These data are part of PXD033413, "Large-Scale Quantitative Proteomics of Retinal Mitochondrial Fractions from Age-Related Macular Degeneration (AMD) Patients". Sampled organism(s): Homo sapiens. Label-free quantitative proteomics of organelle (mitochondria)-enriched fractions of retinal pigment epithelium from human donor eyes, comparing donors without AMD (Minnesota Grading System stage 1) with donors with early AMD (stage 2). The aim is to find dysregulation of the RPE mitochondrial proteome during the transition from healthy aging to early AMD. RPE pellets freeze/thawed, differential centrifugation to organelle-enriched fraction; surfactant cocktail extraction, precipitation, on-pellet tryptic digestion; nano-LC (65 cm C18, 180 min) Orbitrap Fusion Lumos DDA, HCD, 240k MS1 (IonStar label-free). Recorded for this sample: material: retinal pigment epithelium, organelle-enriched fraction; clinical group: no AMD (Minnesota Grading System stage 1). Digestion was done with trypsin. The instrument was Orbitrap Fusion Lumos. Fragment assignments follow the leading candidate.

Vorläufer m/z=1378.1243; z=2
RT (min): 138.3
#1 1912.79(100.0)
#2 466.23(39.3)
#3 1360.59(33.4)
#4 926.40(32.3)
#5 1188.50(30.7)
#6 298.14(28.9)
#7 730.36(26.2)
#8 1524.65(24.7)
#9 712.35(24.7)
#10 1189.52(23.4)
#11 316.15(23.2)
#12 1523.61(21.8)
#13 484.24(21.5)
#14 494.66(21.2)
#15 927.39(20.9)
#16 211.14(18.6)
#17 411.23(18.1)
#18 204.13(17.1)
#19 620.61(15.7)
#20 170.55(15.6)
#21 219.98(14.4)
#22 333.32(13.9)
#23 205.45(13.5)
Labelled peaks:
  204.13 y2+
  211.14 internal LP
  298.14 b3-H2O+
  316.15 b3+
  712.35 b7-H2O+
  730.36 b7+
  926.40 y8+
  1188.50 y10+
  1360.59 y12+
  1912.79 y16+
First choice: LDSVESVLPYEYTAFDFC[Carbamidomethyl]QASEGK, highly likely, 90%
Molecular formula: C123H179N27O43S | Error: -1.1 ppm | Bond coverage: 7 of 23 | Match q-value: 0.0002 | Protein match: Transmembrane 9 superfamily member 2 (TM9SF2, Q99805) | Position in protein: 67-90 | Neutral mass: 2754.234 Da | Order not shown by the fragments: L1-S3, V4-V7, P9-Y12, T13-A14, F15-D16, F17-E22, G23-K24